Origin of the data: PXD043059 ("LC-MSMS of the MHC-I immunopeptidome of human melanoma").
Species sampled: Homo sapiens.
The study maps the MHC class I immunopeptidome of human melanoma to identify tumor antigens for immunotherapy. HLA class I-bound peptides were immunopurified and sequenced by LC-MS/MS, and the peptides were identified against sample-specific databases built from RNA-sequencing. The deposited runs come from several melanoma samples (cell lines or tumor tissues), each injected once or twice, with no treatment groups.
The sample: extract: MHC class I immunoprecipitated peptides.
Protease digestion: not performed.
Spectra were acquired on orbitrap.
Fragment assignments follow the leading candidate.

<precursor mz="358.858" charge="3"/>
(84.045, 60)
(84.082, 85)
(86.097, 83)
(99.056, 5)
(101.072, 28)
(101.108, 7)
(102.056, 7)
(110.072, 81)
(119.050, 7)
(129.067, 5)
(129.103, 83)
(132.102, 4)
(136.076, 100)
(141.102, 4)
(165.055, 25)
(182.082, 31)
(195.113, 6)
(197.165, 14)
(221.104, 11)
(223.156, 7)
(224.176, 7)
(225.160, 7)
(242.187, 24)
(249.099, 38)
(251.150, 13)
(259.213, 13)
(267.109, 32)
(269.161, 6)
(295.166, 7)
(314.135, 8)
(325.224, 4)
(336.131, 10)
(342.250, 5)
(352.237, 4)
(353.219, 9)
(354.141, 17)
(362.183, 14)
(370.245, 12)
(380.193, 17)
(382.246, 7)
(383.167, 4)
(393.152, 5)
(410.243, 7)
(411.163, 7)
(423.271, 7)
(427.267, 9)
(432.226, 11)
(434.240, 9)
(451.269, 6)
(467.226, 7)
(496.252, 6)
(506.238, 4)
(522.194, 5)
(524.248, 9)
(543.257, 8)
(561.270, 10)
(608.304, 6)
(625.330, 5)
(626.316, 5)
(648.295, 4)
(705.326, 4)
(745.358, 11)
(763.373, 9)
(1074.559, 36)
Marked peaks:
m/z 182.082: y1+ +Y
m/z 295.166: y2+ +L
m/z 432.226: y3+ +H
m/z 561.270: y4+ +E
m/z 648.295: y5+ +S
m/z 705.326: y6+ +G
m/z 242.187: b2+ +KI
m/z 370.245: b3+ +Q
m/z 427.267: b4+ +G
m/z 543.257: y4-H2O+
m/z 224.176: b2-H2O+
m/z 225.160: b2-NH3+
m/z 352.237: b3-H2O+
m/z 353.219: b3-NH3+
m/z 410.243: b4-NH3+
m/z 625.330: b6-H2O+
m/z 626.316: b6-NH3+
m/z 763.373: b7-NH3+
m/z 101.108: a1+
m/z 342.250: a3+
m/z 1074.559: parent+
m/z 223.156: int(HL-CO)
m/z 249.099: int(EH-H2O)
m/z 251.150: int(HL)
m/z 267.109: int(EH)
m/z 336.131: int(SEH-H2O)
m/z 354.141: int(SEH)
m/z 362.183: int(EHL-H2O)
m/z 380.193: int(EHL)
m/z 411.163: int(GSEH)
m/z 467.226: int(SEHL)
m/z 84.045: immonium E-H2O
m/z 84.082: immonium K-NH3
m/z 86.097: immonium L/I
m/z 101.072: immonium Q
m/z 102.056: immonium E
m/z 110.072: immonium H
m/z 136.076: immonium Y
Proposed sequence: KIQGSEHLY
Certainty: firm, 99%
Next best: none in contention
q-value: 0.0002
From protein: Tensin-3 (TNS3, Q68CZ2)
Protein positions: 304-312
Organism: Homo sapiens
Measured neutral mass: 1073.552 Da